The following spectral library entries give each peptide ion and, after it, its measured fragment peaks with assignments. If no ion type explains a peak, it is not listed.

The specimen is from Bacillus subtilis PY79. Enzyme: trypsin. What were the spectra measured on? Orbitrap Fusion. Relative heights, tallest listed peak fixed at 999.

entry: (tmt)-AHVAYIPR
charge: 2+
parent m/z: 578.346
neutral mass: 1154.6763
ProductMz,RA,Ion
110.072,158,imm H
112.087,29,imm R-NH3
136.076,151,imm Y
175.119,147,y1
230.171,534,cleaved tag
255.146,193,y2-NH3
272.173,163,y2
273.213,113,a1
301.208,155,b1
304.691,201,b4^2
308.173,29,int(HVA)
334.178,27,int(VAY)
385.257,34,y3
410.273,59,a2
438.268,271,b2
471.237,47,int(HVAY)
509.342,62,a3
537.337,281,b3
548.321,41,y4
608.374,368,b4
619.359,167,y5
718.427,164,y6
743.443,112,a5
771.438,372,b5
855.487,203,y7
884.519,59,b6
1155.685,999,precursor
Probability: 99%

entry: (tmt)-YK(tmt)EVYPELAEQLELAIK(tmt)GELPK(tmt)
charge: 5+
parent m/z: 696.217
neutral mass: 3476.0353
ProductMz,RA,Ion
101.071,23,imm Q
102.055,27,imm E
136.076,55,imm Y
173.092,15,int(AE-CO)
185.129,14,int(LA)
201.087,25,int(AE)
215.139,16,int(EL-CO)
227.103,44,int(PE)
230.171,185,cleaved tag
240.098,28,int(EQ-H2O)
243.135,25,int(EL)
258.109,11,int(EQ)
329.147,11,int(AEQ)
340.188,24,int(PEL)
376.277,124,y1
471.351,12,int(IK(tmt))
473.330,277,y2
542.388,27,int(AIK(tmt))
544.332,23,int(K(tmt)GE)
586.415,40,y3
655.473,12,int(LAIK(tmt))
772.479,87,y5
851.543,16,a3
879.538,116,b3
950.611,36,a4
978.606,195,b4
1113.675,96,a5
1129.738,118,y6
1141.669,544,b5
1238.724,45,b6
1242.823,151,y7
1313.854,246,y8
1339.771,140,a7
1367.765,999,b7
1426.945,195,y9
1452.856,81,a8
1480.851,528,b8
1533.869,18,b9-H2O
1537.976,52,y10-H2O
1551.888,386,b9
1555.988,210,y10
1652.940,30,a10
1669.073,105,y11
1680.931,228,b10
1780.108,19,y12-NH3
1808.991,167,b11
1922.070,20,b12
2051.123,20,b13
Probability: 99%

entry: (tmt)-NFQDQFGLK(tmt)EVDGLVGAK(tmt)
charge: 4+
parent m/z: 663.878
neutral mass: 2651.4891
ProductMz,RA,Ion
101.071,31,imm Q
120.081,220,imm F
230.171,390,cleaved tag
244.094,40,int(QD)
344.214,116,b1
376.277,408,y1
447.314,243,y2
487.310,56,y3-NH3
491.283,135,b2
504.336,999,y3
528.372,73,int(GLK(tmt))
603.405,265,y4
619.342,213,b3
657.416,81,int(GLK(tmt)E)
717.342,25,b4-NH3
734.370,388,b4
773.510,36,y6
862.428,318,b5
871.507,116,y7-NH3
888.537,47,y7
1009.497,88,b6
1066.517,120,b7
1179.601,41,b8
1473.911,43,y10
1508.867,52,a9
1536.861,224,b9
1637.910,123,a10
1644.012,82,y12
1665.904,324,b10
1736.976,47,a11
1764.974,88,b11
1791.079,33,y13
1861.978,68,b12-H2O
1879.999,563,b12
1937.021,827,b13
2022.109,265,a14
2050.107,122,b14
Probability: 99%